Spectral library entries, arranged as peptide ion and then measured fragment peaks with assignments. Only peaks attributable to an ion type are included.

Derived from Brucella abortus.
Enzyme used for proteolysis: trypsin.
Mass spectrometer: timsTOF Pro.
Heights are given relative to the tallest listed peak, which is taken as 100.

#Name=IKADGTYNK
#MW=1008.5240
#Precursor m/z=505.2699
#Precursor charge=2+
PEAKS
261.154 -- 23 y2
278.114 -- 12 int(YN)
428.251 -- 7 b4
440.209 -- 7 y8-NH3++
496.263 -- 8 precursor-H2O++
496.754 -- 7 precursor-NH3++
568.308 -- 8 b6-H2O
582.289 -- 13 y5
697.312 -- 40 y6
768.351 -- 100 y7
846.390 -- 7 b8-NH3
896.446 -- 78 y8
//
Probability: 99%

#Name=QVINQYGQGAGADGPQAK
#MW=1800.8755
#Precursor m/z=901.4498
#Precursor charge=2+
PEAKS
243.107 -- 3 int(GQG)
443.264 -- 6 y4
455.258 -- 5 b4
500.283 -- 19 y5
615.305 -- 7 y6
726.341 -- 3 y8-NH3
729.366 -- 8 b6-NH3
743.370 -- 14 y8
746.380 -- 7 b6
779.368 -- 3 y16-NH3++
871.430 -- 16 y10
892.438 -- 12 precursor-H2O++
999.505 -- 3 y11
1039.489 -- 3 y12-NH3
1056.505 -- 15 y12
1219.569 -- 9 y13
1461.665 -- 5 y15
1801.883 -- 100 precursor
//
Probability: 99%

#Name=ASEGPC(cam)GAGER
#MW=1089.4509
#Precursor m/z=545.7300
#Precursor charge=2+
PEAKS
345.135 -- 32 b4
361.183 -- 36 y3
373.661 -- 44 y7++
402.178 -- 63 y8++
489.241 -- 86 y5
536.728 -- 47 precursor-H2O++
649.271 -- 100 y6
803.349 -- 52 y8
932.377 -- 74 y9
//
Probability: 99%